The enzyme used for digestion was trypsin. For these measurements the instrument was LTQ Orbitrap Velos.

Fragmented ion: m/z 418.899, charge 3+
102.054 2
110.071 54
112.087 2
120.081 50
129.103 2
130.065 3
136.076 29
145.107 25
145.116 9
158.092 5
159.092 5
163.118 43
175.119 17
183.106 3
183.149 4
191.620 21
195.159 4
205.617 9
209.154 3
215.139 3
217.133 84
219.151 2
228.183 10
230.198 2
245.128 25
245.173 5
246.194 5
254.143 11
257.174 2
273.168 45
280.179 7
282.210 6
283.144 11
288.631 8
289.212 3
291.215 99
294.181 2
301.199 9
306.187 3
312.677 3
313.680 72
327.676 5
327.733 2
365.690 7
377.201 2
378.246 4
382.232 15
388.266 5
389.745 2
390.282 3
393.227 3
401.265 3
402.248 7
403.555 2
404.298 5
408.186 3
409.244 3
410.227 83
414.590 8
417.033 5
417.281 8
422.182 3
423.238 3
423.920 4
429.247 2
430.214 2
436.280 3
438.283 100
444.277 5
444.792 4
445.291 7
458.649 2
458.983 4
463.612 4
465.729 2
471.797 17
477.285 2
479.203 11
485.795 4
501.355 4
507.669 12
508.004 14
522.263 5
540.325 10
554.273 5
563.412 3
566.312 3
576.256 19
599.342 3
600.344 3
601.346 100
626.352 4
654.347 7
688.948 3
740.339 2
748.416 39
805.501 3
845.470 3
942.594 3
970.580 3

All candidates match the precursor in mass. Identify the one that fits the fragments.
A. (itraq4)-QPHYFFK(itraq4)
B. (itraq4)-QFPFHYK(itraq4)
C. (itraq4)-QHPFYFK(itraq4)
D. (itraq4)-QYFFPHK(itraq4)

Option C. b and y ions matched to peaks: 5 for A, 2 for B, 12 for C and 2 for D.

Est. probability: 0.98
Annotation:
ion	m/z
imm H	110.071
imm F	120.081
imm Y	136.076
b2(2+)	205.617
internal PF-CO	217.133
internal PF	245.128
a1	245.173
b3(2+)	254.143
b1	273.168
y1	291.215
b4(2+)	327.676
a2	382.232
b2	410.227
y5(2+)	423.238
y2	438.283
y3	601.346
a4	626.352
b4	654.347
y4	748.416
y5	845.470